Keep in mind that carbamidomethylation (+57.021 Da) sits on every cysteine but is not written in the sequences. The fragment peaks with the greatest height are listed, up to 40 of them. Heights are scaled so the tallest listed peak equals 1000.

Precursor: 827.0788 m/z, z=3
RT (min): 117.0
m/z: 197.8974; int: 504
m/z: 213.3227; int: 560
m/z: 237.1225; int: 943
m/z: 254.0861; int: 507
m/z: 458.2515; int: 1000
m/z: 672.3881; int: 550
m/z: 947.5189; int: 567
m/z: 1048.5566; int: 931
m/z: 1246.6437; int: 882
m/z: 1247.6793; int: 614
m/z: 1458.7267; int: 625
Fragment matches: a2 (237.1225), y3 (458.2515), y5 (672.3881), y7 (947.5189), y8 (1048.5566), y10 (1246.6437), y12 (1458.7267)
Best match: TYESDLLAQPDPTTFQTLPWR
Chance of being right: 90%
Modifications: none | Calculated mass: 2478.2067 Da | Error: +3.2 ppm | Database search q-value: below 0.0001 | Source protein: Type I glutamate--ammonia ligase (glnA, A0ACD4BAU1) | Neutral mass: 2478.215 Da | Stretches of unproven order: T1-Q9, P10-D11, P12-T13, F15-Q16, T17-L18, P19-R21

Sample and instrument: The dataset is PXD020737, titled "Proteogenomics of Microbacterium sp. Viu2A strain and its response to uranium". Organism: Microbacterium sp. Recorded for this sample: strain: Viu2A. Protease for the digest: trypsin. What were the spectra measured on? Q Exactive HF.